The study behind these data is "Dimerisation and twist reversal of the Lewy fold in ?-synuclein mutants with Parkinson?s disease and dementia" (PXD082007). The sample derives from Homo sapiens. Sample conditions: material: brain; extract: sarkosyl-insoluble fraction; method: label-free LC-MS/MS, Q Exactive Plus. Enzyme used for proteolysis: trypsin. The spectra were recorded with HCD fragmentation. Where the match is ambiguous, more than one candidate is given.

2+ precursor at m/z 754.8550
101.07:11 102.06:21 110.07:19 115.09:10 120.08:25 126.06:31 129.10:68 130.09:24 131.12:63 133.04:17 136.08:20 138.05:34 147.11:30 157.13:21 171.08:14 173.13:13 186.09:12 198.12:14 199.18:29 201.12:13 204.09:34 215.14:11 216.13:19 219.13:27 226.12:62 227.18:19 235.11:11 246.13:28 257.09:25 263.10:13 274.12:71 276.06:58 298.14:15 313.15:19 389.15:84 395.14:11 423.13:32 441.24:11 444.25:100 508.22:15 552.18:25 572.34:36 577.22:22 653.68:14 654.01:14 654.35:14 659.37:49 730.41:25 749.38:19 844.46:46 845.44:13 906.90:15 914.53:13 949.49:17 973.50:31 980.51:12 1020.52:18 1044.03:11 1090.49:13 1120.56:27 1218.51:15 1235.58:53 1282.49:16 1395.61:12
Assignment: IC[Carbamidomethyl]DFENASKPQSI
P(correct): 0.99
Elemental formula: C64H101N17O23S | Precursor mass error: -1.5 ppm | Share of listed intensity explained: 45% | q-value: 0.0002 | Source protein: Peroxisomal multifunctional enzyme type 2 (HSD17B4, P51659) | Protein positions: 276-288 | Specificity: one end was not made by the enzyme
Ions assigned:
101.07 → Imm-Q
102.06 → Imm-E
120.08 → Imm-F
133.04 → Imm-C(cam)
201.12 → y2-18
219.13 → y2
246.13 → a2
274.12 → b2
313.15 → PQS internal
389.15 → b3
423.13 → C[Carbamidomethyl]DF internal
441.24 → SKPQ internal
444.25 → y4
552.18 → C[Carbamidomethyl]DFE internal
572.34 → y5
659.37 → y6
730.41 → y7
844.46 → y8
973.50 → y9
1120.56 → y10
1235.58 → y11
1395.61 → y12